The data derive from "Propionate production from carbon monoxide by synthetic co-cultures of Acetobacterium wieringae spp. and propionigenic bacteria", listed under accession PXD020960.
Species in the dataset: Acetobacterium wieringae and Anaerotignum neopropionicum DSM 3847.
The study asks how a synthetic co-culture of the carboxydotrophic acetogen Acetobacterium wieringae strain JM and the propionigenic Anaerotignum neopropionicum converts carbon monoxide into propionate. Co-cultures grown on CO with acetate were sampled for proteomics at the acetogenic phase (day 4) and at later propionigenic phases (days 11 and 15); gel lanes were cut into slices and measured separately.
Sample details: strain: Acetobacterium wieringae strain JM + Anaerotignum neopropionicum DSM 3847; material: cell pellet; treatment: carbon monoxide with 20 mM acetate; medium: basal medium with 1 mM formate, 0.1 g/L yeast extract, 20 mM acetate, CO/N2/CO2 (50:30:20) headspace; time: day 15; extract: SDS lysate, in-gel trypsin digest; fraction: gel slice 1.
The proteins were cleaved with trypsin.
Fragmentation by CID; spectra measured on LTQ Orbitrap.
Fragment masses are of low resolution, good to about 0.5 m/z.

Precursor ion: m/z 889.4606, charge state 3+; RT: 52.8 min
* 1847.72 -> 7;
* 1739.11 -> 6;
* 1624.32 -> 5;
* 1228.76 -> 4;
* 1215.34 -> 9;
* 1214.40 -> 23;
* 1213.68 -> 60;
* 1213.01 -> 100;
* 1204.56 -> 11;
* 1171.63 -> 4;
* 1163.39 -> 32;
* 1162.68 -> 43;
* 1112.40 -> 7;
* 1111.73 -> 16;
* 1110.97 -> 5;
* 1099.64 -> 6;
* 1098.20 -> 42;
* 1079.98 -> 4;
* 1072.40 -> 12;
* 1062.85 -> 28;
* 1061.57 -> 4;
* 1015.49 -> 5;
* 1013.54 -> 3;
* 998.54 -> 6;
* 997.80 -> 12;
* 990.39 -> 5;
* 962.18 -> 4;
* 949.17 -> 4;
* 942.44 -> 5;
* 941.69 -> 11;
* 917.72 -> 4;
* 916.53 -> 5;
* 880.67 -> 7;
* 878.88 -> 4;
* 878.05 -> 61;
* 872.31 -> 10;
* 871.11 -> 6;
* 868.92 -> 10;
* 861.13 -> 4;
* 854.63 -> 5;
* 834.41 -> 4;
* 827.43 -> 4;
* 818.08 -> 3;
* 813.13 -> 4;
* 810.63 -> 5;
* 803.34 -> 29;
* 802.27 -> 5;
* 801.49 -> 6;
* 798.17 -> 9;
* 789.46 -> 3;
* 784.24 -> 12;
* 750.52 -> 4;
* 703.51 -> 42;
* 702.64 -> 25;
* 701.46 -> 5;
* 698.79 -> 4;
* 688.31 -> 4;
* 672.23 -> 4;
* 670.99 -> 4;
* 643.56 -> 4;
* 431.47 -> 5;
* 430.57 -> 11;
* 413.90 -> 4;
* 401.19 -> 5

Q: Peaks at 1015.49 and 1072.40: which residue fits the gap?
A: Gap: 56.91 | Match: glycine (G) | Residue mass: 57.02

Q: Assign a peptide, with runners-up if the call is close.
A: LQTEAELQEIVQLVGVDSLSHSDR (99%)

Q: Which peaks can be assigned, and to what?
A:
801.49  y7
401.19  y7²⁺
916.53  y8
1015.49  y9
1072.40  y10
1171.63  y11
813.13  y15²⁺
941.69  y17²⁺
997.80  y18²⁺
1062.85  y19²⁺
1098.20  y20²⁺
1162.68  y21²⁺
1213.01  y22²⁺
672.23  b6
798.17  b14²⁺
784.24  y7-NH3
803.34  y22-H2O³⁺
868.92  y16-NH3²⁺ or y16-H2O²⁺
1204.56  y22-NH3²⁺ or y22-H2O²⁺
917.72  y8 M+1